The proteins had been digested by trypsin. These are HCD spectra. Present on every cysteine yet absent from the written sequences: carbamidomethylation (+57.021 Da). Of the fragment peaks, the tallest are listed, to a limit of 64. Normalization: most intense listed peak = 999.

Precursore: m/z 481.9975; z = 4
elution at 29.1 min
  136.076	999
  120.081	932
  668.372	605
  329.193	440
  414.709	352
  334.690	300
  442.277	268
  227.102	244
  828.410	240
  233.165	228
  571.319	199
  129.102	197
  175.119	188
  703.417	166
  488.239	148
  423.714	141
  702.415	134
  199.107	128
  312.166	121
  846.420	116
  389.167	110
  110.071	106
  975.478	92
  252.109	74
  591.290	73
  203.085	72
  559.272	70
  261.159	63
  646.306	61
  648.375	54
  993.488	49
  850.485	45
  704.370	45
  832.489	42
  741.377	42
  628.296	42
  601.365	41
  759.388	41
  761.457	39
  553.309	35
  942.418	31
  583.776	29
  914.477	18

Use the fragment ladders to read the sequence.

Precursor at m/z 481.9975 and 4+, hence neutral mass 1923.961 Da.

y-ion ladder, read starting at the C-terminus, from H2O plus a proton (19.018):
y1 175.119: +156.101 = R
y3 329.193: +154.074 = a mass that would fit G + P
y4 442.277: +113.084 = L/I
y5 571.319: +129.042 = E
y6 668.372: +97.053 = P
Whole peptide (MH+) minus the last y ion: 1256.60 = unidentified residues

The b series goes from the N-terminus, and its starting value is a proton (1.007):
b2 252.109: +251.102 = a mass that would fit H + N
b3 389.167: +137.058 = H
b4 488.239: +99.072 = V
b5 559.272: +71.033 = A
b6 646.306: +87.034 = S
b7 759.388: +113.082 = L/I
b8 846.420: +87.032 = S
b9 993.488: +147.068 = F

Joining the ladders at b 993.488 and y 668.372: 264.12 = a mass that would fit T + Y

Putting the steps together: (251.102 Da)HVASLSF(264.12 Da)PEL(154.074 Da)R. This is not a full sequence. Mass does not tell L from I, so L stands for either.

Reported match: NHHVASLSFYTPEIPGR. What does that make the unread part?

NH accounts for the 251.102 gap (calc. 251.102).
YT accounts for the 264.12 gap (calc. 264.111).
PG accounts for the 154.074 gap (calc. 154.074).
The peptide's calculated mass is 1923.959 Da.

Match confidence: 0.99
Interpreted peaks:
136.076,imm(Y)
120.081,imm(F)
668.372,y6
329.193,y3
414.709,b8-H2O++
334.690,y6++
442.277,y4
227.102,int(PE)
828.410,b8-H2O
571.319,y5
175.119,y1
488.239,b4
423.714,b8++
199.107,int(TP)
312.166,y3-NH3
846.420,b8
389.167,b3
110.071,imm(H)
975.478,b9-H2O
252.109,b2
559.272,b5
646.306,b6
993.488,b9
741.377,b7-H2O
628.296,b6-H2O
759.388,b7
553.309,y5-H2O
914.477,y8-H2O